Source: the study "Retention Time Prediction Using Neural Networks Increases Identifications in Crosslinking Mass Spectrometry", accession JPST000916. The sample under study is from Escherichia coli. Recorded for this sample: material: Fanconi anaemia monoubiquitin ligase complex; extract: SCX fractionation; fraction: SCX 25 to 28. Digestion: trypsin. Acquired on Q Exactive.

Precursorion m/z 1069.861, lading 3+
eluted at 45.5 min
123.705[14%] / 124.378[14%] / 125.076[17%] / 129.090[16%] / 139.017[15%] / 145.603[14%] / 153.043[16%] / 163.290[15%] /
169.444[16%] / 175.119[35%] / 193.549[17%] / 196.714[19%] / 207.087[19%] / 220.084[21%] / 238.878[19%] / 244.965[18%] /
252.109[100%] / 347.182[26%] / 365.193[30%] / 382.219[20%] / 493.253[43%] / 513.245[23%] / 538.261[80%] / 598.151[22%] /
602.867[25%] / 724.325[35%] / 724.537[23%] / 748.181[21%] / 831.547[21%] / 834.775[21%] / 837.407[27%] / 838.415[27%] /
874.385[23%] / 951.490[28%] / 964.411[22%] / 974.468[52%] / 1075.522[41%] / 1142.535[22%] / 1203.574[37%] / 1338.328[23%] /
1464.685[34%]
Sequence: HNLQITKLDLSYSETFNQTHLADAYER - fairly confident
PTMs: none | Elemental formula: C141H215N39O47 | Bonds covered: 11 of 26 | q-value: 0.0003 | Precursor neutral mass: 3206.561 Da | Residues whose order the peaks leave open: H1-N2, I5-T15, F16-N17, A22-D23, A24-E26
Interpreted peaks: {"175.119": "y1", "252.109": "b2", "347.182": "b3-H2O", "365.193": "b3", "493.253": "b4", "538.261": "y4", "724.325": "y6", "837.407": "y7", "838.415": "y7 isotope", "974.468": "y8", "1075.522": "y9", "1203.574": "y10", "1464.685": "y12"}